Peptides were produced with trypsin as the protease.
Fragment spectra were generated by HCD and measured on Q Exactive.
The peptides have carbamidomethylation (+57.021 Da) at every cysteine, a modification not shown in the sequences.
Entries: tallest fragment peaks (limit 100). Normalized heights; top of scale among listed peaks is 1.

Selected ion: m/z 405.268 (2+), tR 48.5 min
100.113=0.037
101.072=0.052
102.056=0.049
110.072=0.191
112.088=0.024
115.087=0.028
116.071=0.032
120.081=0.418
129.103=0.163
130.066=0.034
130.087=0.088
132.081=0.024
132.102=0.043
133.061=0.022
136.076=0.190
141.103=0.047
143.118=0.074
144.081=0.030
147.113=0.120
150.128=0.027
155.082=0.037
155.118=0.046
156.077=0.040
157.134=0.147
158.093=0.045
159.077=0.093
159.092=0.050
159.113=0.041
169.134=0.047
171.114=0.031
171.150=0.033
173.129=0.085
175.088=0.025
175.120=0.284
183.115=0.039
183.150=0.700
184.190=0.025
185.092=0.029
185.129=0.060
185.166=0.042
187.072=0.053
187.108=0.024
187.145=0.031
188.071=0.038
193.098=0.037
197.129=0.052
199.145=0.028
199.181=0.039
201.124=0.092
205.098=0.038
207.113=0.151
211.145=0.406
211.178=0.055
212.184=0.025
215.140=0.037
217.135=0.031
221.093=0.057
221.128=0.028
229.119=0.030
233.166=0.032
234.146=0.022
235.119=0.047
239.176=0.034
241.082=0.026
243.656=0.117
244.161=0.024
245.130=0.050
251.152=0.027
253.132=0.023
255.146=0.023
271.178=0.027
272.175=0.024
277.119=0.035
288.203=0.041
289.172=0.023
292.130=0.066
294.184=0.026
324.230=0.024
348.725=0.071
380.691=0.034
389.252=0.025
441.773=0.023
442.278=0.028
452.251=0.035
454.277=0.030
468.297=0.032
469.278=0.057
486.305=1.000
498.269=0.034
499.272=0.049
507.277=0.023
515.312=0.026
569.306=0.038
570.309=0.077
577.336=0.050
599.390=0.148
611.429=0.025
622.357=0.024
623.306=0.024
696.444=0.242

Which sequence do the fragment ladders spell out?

Converting the precursor at m/z 405.268 (2+) to neutral mass gives 808.521 Da.

y ions, from the C-terminus, starting at water plus a proton (19.018):
y1 175.120: +156.102 = R
y2 288.203: +113.083 = L/I
y3 389.252: +101.049 = T
y4 486.305: +97.053 = P
y5 599.390: +113.085 = L/I
y6 696.444: +97.054 = P
Whole peptide (MH+) minus the last y ion: 113.08 = L/I

From the N-terminus, the b series, with one proton (1.007) as its origin:
b2 211.145: +210.138 = a gap that could be L/I + P
b3 324.230: +113.085 = L/I

So the match is IPIPTLR, and its mass works out to 808.517 Da. The mass differences alone cannot distinguish L from I.

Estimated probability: 0.99
Explained peaks: 175.120 y1, 288.203 y2, 389.252 y3, 486.305 y4, 243.656 y4^2, 599.390 y5, 696.444 y6, 348.725 y6^2, 211.145 b2, 324.230 b3, 158.093 y1-17, 271.178 y2-17, 468.297 y4-18, 469.278 y4-17, 183.150 a2, 187.145 int. TL-28, 197.129 int. TL-18, 215.140 int. TL, 112.088 immonium R-17